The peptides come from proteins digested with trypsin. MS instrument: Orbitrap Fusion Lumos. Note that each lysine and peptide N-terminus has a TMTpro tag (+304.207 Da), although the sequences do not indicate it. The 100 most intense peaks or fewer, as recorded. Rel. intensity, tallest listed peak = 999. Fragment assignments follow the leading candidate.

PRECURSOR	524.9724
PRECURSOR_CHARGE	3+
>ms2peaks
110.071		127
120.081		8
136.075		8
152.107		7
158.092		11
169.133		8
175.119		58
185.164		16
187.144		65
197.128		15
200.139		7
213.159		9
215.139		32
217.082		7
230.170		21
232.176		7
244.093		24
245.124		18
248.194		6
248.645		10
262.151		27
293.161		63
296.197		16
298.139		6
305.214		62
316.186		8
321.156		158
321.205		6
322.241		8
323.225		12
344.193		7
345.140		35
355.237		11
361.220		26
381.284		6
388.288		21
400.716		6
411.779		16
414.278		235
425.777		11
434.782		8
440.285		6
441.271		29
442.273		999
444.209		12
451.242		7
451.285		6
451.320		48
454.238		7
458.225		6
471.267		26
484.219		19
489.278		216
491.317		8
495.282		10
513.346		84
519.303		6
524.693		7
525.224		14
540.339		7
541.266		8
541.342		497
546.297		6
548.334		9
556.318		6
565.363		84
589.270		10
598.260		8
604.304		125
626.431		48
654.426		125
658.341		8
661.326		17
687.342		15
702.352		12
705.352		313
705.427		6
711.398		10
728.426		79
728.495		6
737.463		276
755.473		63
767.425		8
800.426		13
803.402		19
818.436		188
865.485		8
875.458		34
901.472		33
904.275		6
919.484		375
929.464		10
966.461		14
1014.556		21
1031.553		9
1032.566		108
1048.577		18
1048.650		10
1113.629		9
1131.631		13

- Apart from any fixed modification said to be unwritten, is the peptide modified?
  No, none.

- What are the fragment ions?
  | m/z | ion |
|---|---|
| 110.071 | imm(H) |
| 158.092 | y1-NH3+ |
| 175.119 | y1+ |
| 185.164 | int VL-CO |
| 187.144 | int LT-CO |
| 197.128 | int LT-H2O |
| 213.159 | int VL |
| 215.139 | int LT |
| 217.082 | int TD |
| 244.093 | int DQ |
| 245.124 | y2-NH3+ |
| 262.151 | y2+ |
| 305.214 | intact tag |
| 316.186 | int TLT |
| 344.193 | y3-NH3+ |
| 345.140 | int TDQ |
| 361.220 | y3+ |
| 400.716 | y7-H2O++ |
| 414.278 | a1+ |
| 425.777 | b5-H2O++ |
| 434.782 | b5++ |
| 442.273 | b1+ |
| 444.209 | int TDQV |
| 451.242 | y8-H2O++ |
| 458.225 | int LTDQ |
| 471.267 | y4-H2O+ |
| 489.278 | y4+ |
| 513.346 | a2+ |
| 541.342 | b2+ |
| 604.304 | y5+ |
| 626.431 | a3+ |
| 654.426 | b3+ |
| 687.342 | y6-H2O+ |
| 705.352 | y6+ |
| 737.463 | b4-H2O+ |
| 755.473 | b4+ |
| 800.426 | y7-H2O+ |
| 818.436 | y7+ |
| 901.472 | y8-H2O+ |
| 919.484 | y8+ |
| 1014.556 | y9-H2O+ |
| 1032.566 | y9+ |
| 1113.629 | y10-H2O+ |
| 1131.631 | y10+ |

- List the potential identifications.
  HVLTLTDQVSR - 0.99

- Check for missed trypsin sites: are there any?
  No site was missed.

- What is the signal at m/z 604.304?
  The identity of the m/z 604.304 peak is y5+: the last 5 residues (DQVSR), charge 1+.